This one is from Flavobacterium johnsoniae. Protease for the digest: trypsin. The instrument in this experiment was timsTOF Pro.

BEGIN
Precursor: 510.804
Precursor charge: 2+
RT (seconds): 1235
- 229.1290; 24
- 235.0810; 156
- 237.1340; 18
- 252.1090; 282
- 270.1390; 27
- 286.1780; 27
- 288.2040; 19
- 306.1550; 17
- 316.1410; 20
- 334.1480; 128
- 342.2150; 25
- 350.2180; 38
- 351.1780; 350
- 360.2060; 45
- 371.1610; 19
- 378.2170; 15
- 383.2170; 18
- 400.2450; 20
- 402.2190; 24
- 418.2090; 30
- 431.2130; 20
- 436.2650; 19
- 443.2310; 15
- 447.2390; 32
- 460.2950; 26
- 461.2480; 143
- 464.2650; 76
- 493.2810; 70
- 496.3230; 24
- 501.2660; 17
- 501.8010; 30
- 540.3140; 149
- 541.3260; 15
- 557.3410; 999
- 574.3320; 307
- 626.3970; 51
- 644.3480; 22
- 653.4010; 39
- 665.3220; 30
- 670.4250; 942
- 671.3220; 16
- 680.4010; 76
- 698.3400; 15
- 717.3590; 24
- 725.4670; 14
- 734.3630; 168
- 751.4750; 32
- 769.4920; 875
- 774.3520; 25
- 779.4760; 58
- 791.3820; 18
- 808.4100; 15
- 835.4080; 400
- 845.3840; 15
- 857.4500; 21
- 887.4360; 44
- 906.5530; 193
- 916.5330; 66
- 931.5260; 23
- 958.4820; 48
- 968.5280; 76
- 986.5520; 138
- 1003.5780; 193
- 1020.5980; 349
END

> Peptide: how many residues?
Residues: 9.

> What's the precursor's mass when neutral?
1019.593 Da, the result of (m/z minus 1.00728) times 2.

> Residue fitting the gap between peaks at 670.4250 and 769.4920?
The interval measures 99.0670 and matches valine (V), residue mass 99.0684.

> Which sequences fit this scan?
NHVIPTAIR (99%)

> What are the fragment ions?
235.0810 is b2-NH3, 237.1340 is internal HV, 252.1090 is b2, 288.2040 is y2, 334.1480 is b3-NH3, 342.2150 is y3-NH3, 350.2180 is internal HVI, 351.1780 is b3, 436.2650 is a4, 447.2390 is b4-NH3, 464.2650 is b4, 501.8010 is precursor-H2O^2, 540.3140 is y5-NH3, 557.3410 is y5, 644.3480 is b6-H2O, 653.4010 is y6-NH3, 670.4250 is y6, 751.4750 is y7-H2O, 769.4920 is y7, 906.5530 is y8, 1020.5980 is precursor
Probably co-isolated: AITC[+57.0215]LTNAR (2+, m/z 510.27): 286.1780 is b3, 461.2480 is y4, 574.3320 is y5, 734.3630 is y6, 835.4080 is y7